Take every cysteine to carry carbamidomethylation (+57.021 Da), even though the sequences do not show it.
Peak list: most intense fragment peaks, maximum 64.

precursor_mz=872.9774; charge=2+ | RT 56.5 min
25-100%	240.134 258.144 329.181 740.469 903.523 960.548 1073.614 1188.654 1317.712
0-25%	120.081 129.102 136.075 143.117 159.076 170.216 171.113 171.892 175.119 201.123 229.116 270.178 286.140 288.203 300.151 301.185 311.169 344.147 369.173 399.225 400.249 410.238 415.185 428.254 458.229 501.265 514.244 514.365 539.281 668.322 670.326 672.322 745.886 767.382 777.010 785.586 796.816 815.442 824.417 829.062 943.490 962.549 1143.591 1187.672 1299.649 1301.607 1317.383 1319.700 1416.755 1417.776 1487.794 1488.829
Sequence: GTVAVEDIGYPELILR
Posterior probability: 99%
PTMs: none
Share of listed intensity explained: 83%
Cleavages seen: 12 of 15
From protein: Glutathione-independent formaldehyde dehydrogenase (yycR, Q45604)
Organism: Bacillus subtilis
Residues the ladder does not order: G1-T2, P11-E12
Peak identities:
| m/z | ion |
|---|---|
| 175.119 | y1 |
| 288.203 | y2 |
| 514.365 | y4 |
| 740.469 | y6 |
| 903.523 | y7 |
| 960.548 | y8 |
| 1073.614 | y9 |
| 1188.654 | y10 |
| 1317.712 | y11 |
| 1416.755 | y12 |
| 1487.794 | y13 |
| 159.076 | b2 |
| 258.144 | b3 |
| 329.181 | b4 |
| 428.254 | b5 |
| 672.322 | b7 |
| 240.134 | b3-H2O |
| 311.169 | b4-H2O |
| 410.238 | b5-H2O |
| 539.281 | b6-H2O |
| 767.382 | b8-H2O |
| 824.417 | b9-H2O |
| 301.185 | a4 |
| 143.117 | internal VA-CO |
| 171.113 | internal VA |
| 201.123 | internal TV |
| 229.116 | internal VE |
| 270.178 | internal VAV |
| 286.140 | internal DIG |
| 344.147 | internal VED |
| 399.225 | internal VAVE |
| 136.075 | immonium Y |

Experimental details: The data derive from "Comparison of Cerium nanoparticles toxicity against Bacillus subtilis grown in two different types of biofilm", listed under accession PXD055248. This sample is of Bacillus subtilis origin. Sample details: strain: NCIB3610. The protease used was trypsin. These spectra were measured on Q Exactive.